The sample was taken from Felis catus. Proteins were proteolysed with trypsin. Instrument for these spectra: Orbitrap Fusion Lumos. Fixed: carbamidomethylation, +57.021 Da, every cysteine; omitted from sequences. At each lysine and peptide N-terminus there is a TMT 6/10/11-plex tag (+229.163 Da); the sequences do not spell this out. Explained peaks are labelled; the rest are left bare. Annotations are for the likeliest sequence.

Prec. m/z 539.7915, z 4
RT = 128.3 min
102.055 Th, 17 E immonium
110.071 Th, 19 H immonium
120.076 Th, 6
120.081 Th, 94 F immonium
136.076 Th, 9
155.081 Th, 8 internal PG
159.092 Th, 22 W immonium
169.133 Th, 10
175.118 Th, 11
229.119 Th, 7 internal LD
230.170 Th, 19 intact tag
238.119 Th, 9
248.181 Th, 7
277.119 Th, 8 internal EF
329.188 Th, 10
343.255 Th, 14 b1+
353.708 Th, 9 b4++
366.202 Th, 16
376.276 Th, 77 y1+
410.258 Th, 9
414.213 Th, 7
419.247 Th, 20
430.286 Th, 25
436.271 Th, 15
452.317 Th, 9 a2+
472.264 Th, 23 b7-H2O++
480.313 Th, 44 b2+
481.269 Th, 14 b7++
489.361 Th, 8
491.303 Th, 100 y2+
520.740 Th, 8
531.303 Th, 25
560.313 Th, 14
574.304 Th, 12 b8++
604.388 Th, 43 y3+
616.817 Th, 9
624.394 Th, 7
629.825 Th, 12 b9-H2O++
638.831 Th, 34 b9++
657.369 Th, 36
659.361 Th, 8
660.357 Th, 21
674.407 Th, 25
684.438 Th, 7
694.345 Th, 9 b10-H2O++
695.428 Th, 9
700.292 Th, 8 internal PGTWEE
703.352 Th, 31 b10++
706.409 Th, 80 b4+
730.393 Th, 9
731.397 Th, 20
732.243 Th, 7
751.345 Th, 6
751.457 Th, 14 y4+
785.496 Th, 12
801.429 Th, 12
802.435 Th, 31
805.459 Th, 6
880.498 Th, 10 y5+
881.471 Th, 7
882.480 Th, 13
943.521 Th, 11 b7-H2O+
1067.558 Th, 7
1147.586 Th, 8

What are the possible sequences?
LHPEPGTWEEFLDK
Reliability: 0.99
Alternatives: none

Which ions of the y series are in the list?
y1, y2, y3, y4 and y5.

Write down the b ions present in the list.
b1, b2, b4, b7, b8, b9 and b10.

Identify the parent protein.
Sulfotransferase (LOC101086557, A0ABI7X3L8), residues 148 to 161.

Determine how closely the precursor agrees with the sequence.
Against the calculated m/z of 539.7912, the error is +0.6 ppm.